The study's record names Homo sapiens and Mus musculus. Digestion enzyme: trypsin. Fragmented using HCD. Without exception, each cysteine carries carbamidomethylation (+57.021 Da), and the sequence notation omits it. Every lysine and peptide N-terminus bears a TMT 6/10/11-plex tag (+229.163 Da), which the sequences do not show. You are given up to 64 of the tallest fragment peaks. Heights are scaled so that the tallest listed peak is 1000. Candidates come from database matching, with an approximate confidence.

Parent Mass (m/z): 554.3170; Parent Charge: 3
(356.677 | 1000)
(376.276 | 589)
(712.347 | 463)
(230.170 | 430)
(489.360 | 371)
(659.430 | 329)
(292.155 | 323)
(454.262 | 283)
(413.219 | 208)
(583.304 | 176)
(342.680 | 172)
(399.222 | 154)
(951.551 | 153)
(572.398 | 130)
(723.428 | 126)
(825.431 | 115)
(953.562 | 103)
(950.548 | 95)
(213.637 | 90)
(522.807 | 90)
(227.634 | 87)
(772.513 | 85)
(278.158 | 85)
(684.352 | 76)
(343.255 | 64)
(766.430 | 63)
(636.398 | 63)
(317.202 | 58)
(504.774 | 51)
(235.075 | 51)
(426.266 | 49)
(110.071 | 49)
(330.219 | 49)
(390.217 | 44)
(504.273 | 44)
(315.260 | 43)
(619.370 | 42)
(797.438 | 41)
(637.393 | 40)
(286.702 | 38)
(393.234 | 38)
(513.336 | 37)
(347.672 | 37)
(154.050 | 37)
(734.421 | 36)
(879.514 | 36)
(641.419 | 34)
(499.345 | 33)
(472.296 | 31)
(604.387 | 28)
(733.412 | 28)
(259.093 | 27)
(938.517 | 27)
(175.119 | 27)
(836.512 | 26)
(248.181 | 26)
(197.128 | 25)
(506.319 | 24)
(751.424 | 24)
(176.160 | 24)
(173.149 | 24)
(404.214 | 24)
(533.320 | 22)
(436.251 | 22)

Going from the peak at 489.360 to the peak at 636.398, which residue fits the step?
The residue mass of methionine (M) with oxidation is 147.035, which matches the gap of 147.038.

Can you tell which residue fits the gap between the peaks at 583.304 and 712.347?
They sit 129.043 apart, and that matches glutamate (E) (residue mass 129.043).

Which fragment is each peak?
376.276 -> y1, 489.360 -> y2, 636.398 -> y3, 723.428 -> y4, 836.512 -> y5, 317.202 -> b1, 454.262 -> b2, 227.634 -> b2^2, 583.304 -> b3, 292.155 -> b3^2, 712.347 -> b4, 356.677 -> b4^2, 825.431 -> b5, 413.219 -> b5^2, 938.517 -> b6, 572.398 -> y3-64, 619.370 -> y3-17, 659.430 -> y4-64, 772.513 -> y5-64, 436.251 -> b2-18, 347.672 -> b4-18^2, 404.214 -> b5-18^2, 504.273 -> b7-18^2, 426.266 -> a2, 684.352 -> a4, 797.438 -> a5, 235.075 -> internal-SM[Oxidation], 259.093 -> internal-EE, 110.071 -> imm H, 230.170 -> whole tag, 504.774 -> b7-18^2 13C

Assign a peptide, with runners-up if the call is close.
SHEEILSM[Oxidation]LK
Assignment confidence: firm

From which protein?
Myosin-10 (MYH10, P35580, Homo sapiens), residues 339 to 348; number of other genes with the same peptide: 1.